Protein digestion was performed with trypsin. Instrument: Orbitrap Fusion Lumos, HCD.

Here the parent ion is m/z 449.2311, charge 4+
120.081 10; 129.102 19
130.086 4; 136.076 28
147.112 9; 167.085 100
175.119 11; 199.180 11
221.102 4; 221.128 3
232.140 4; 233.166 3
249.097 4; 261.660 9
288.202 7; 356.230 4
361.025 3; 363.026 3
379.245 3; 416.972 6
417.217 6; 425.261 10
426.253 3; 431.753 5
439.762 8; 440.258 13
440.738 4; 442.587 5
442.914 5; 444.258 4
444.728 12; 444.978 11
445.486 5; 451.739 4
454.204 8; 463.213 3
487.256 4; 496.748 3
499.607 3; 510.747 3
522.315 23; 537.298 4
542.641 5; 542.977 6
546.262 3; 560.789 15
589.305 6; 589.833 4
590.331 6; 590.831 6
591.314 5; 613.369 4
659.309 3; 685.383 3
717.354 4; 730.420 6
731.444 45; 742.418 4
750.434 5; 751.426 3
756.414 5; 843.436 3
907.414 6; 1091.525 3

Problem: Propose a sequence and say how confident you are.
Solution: EHERPEFIAYPHLR
Estimated probability: 99%

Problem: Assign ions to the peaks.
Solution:
- y1, 175.119
- y2, 288.202
- y3, 425.261
- y4, 522.315
- y4(2+), 261.660
- y5, 685.383
- y6, 756.414
- y13(4+), 416.972
- b7(2+), 463.213
- b2-H2O, 249.097
- b7-H2O, 907.414
- b7-H2O(2+), 454.204
- b8-H2O(2+), 510.747
- b9-H2O, 1091.525
- b9-H2O(2+), 546.262
- parent-H2O(4+), 444.728
- parent-NH3(4+), 444.978
- internal PEFI, 487.256
- imm F, 120.081
- imm Y, 136.076